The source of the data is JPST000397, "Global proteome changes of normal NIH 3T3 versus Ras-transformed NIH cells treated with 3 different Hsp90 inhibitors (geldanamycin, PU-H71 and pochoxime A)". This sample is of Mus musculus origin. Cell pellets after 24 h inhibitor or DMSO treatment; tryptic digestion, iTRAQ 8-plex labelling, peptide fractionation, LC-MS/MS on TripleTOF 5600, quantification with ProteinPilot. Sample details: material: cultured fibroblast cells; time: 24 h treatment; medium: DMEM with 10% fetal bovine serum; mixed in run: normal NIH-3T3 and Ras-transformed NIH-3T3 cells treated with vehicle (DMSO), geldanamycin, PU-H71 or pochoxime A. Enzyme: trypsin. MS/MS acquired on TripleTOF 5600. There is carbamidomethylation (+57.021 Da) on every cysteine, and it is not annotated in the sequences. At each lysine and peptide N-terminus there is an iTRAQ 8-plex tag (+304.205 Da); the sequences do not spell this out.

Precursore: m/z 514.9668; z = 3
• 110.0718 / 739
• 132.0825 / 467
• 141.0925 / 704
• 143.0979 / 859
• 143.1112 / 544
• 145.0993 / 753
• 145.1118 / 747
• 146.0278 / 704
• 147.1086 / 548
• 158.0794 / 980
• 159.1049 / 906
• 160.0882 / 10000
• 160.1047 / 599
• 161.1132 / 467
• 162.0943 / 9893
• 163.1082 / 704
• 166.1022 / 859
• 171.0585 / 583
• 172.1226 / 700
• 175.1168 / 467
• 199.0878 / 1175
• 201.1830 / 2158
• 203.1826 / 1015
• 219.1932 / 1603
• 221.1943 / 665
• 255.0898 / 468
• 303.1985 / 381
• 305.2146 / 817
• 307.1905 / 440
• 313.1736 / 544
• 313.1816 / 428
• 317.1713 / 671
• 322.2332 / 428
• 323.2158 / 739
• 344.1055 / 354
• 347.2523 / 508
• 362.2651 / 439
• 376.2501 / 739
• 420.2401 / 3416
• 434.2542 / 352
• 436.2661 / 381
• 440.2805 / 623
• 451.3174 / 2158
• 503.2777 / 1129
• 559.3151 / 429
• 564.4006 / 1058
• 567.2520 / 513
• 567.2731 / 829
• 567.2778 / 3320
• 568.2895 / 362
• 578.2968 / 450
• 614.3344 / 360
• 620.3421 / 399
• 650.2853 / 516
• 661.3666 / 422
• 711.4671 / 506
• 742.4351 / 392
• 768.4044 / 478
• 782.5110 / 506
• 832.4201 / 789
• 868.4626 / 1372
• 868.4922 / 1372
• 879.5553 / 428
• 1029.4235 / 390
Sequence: DM(ox)PPAFIK [probable, 90%]
Modifications: oxidation on M2; Elemental formula: C57[13C]14H115N15[15N]2O18S; Theoretical neutral mass: 1541.8737 Da; Intensity explained: 17%; Bonds covered: 7 of 7; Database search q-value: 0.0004; Measured neutral mass: 1541.879 Da
Fragment assignments: 451.3174 = y1, 564.4006 = y2, 711.4671 = y3, 782.5110 = y4, 879.5553 = y5, 440.2805 = y5^2, 420.2401 = b1, 567.2731 = b2, 832.4201 = b5, 503.2777 = b2-CH4SO